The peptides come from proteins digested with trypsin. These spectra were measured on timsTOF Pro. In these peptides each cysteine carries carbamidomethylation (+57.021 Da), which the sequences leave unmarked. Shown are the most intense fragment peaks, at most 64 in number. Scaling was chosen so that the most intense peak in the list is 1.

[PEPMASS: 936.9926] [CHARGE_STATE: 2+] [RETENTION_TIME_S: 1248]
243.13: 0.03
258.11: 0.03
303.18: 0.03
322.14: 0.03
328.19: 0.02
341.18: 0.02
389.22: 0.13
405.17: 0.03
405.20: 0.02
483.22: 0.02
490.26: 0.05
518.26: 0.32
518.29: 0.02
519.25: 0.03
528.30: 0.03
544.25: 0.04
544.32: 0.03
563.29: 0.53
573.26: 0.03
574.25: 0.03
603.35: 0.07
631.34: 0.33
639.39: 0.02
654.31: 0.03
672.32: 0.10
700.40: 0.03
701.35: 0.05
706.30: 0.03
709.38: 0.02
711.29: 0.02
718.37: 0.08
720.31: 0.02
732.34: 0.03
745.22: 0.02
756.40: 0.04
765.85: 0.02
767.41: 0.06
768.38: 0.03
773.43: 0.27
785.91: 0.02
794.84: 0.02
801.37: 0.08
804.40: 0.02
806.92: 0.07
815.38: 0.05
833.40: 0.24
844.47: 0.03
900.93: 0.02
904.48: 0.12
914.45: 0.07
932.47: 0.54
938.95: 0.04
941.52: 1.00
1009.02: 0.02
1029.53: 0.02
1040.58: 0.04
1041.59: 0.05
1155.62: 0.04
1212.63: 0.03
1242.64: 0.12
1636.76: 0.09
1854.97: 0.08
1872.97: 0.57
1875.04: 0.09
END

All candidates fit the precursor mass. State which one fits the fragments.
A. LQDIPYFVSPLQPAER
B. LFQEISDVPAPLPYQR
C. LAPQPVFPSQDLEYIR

Which one? B, LFQEISDVPAPLPYQR.

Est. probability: 0.99
Annotation: 941.52 [y8], 1872.97 [parent], 932.47 [b8], 563.29 [y4], 631.34 [b5], 518.26 [b4], 773.43 [y6], 833.40 [b7], 389.22 [b3], 1242.64 [y11], 904.48 [a8], 718.37 [b6], 603.35 [a5], 806.92 [y14²⁺], 914.45 [b8-H2O], 701.35 [b6-NH3], 815.38 [b7-H2O], 490.26 [a4], 1155.62 [y10], 756.40 [y6-NH3], 1040.58 [y9], 844.47 [y7], 258.11 [internal-QE], 303.18 [y2], 1029.53 [b9]